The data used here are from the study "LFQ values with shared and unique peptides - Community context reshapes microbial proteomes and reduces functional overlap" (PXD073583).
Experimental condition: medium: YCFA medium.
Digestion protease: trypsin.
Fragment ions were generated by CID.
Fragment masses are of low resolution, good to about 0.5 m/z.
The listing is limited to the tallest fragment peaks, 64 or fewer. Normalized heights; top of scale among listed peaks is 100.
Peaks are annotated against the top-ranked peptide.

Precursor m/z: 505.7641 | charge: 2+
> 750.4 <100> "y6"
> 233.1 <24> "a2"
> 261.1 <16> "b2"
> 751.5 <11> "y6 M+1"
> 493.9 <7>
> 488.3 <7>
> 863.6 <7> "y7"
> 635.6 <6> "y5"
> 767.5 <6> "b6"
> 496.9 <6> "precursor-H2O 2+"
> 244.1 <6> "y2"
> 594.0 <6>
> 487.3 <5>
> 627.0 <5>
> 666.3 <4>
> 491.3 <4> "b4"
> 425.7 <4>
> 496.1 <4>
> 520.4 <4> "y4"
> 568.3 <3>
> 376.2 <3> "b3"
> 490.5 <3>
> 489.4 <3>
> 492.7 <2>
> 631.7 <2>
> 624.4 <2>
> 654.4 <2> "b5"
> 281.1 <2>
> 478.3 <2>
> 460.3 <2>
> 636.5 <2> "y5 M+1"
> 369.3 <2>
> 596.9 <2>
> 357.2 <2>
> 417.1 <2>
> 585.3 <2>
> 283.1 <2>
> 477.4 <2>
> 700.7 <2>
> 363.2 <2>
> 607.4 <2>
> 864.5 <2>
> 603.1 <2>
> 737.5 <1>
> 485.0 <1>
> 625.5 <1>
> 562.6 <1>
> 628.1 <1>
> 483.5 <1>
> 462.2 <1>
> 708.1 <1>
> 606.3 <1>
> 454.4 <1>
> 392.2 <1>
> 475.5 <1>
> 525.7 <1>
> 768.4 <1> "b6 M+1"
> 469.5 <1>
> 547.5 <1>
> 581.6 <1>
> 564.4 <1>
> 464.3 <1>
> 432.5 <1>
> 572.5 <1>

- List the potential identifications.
  FLDDYLPK (confidence 99%)

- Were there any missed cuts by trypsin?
  None.

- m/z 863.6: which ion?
  The signal at m/z 863.6 corresponds to y7, namely the last 7 residues (LDDYLPK), charge 1+.

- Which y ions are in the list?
  y2, y4, y5, y6 and y7.